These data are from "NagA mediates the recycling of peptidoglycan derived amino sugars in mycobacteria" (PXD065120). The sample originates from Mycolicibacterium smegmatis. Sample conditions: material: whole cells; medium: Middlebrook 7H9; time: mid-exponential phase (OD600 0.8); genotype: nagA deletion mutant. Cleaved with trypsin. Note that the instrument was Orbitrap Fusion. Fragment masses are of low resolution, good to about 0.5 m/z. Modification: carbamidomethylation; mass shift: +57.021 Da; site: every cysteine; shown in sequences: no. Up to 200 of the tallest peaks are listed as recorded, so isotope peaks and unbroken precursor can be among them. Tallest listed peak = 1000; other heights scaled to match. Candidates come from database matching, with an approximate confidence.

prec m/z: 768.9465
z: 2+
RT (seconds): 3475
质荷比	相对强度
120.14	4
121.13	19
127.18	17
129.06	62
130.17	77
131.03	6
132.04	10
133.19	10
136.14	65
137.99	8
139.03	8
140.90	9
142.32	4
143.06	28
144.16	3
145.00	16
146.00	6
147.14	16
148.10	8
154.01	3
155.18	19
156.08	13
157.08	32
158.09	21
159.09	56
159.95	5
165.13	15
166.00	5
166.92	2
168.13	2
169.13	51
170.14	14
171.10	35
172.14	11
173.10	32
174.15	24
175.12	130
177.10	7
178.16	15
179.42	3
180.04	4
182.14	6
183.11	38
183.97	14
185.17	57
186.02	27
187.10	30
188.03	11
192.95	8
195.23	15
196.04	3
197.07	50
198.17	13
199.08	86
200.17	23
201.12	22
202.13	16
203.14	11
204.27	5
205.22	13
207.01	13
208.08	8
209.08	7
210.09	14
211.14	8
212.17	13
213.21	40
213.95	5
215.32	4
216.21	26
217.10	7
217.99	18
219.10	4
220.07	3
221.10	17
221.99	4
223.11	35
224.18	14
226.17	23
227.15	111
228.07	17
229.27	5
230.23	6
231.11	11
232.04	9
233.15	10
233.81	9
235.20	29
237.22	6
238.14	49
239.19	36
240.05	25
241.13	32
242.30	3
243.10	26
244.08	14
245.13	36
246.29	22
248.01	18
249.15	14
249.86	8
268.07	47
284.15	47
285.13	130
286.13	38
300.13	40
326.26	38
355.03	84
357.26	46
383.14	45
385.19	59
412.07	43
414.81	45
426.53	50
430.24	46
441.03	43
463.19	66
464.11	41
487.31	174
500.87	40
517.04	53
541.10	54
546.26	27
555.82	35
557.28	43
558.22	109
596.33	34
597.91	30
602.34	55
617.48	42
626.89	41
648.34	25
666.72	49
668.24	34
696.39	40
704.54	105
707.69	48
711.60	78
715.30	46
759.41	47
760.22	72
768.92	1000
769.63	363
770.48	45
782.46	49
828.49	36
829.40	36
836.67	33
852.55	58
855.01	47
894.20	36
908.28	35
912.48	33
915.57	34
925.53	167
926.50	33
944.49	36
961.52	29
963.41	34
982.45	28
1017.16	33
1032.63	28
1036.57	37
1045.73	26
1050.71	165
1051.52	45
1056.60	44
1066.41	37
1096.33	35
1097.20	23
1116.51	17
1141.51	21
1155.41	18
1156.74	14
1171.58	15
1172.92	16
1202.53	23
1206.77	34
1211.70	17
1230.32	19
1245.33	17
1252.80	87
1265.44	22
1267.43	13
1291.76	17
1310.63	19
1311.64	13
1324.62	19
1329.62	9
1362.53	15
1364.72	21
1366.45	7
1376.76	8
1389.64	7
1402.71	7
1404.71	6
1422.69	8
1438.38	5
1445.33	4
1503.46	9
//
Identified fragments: 175.12 y1 +R, 487.31 y5, 602.34 y6 +D, 1056.60 y10, 1252.80 y12 +PV, 626.89 y12++, 129.06 b2 +AG, 285.13 b3 +R, 1050.71 b10, 1291.76 b13 +LAG, 157.08 y1-H2O, 268.07 b3-NH3, 1032.63 b10-H2O, 760.22 prec-H2O++, 1051.52 b10 M+1
Candidate: AGRPVLIEVDLAGAR
Confidence: 99%
Elemental formula: C67H117N21O20 | Calculated monoisotopic mass: 1535.8784 Da | Error: +0.0 ppm | Share of listed intensity explained: 15% | From protein: Guanylate kinase (gmk, A0QWS9) | Taxon: Mycolicibacterium smegmatis | Order not shown by the fragments: A1-G2, P4-V5, L6-V9, L11-G13